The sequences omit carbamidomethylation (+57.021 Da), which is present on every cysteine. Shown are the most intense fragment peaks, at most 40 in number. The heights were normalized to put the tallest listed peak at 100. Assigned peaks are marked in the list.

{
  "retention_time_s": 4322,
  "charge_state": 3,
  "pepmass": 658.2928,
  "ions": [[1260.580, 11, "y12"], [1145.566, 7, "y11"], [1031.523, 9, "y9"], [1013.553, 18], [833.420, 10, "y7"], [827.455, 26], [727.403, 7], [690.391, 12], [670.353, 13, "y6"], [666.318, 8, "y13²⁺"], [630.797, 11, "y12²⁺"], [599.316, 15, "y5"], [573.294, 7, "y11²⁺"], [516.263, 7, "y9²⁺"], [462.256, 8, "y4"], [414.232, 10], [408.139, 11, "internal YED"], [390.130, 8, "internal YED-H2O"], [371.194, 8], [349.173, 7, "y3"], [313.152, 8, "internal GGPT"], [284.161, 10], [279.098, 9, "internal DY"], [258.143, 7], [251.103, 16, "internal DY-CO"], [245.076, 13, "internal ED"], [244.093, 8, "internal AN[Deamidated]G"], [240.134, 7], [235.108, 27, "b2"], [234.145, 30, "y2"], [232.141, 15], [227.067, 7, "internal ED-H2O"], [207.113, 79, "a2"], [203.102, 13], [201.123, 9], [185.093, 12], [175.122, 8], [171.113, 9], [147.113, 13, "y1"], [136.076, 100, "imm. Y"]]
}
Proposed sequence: AYEDYAN[Deamidated]GGPTYAHLDSK
Chance of being right: 0.99
Formula: C87H121N21O32
Cleavages seen: 12 of 17
Species: Caenorhabditis elegans
Observed mass: 1971.857 Da
Order taken from the database: A1-Y2, E3-Y5, P10-T11

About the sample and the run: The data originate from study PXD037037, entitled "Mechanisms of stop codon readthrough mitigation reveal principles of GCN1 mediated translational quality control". The study's record names Caenorhabditis elegans and Homo sapiens. Protease used: trypsin. The spectra come from Q Exactive HF, and fragmentation was by HCD.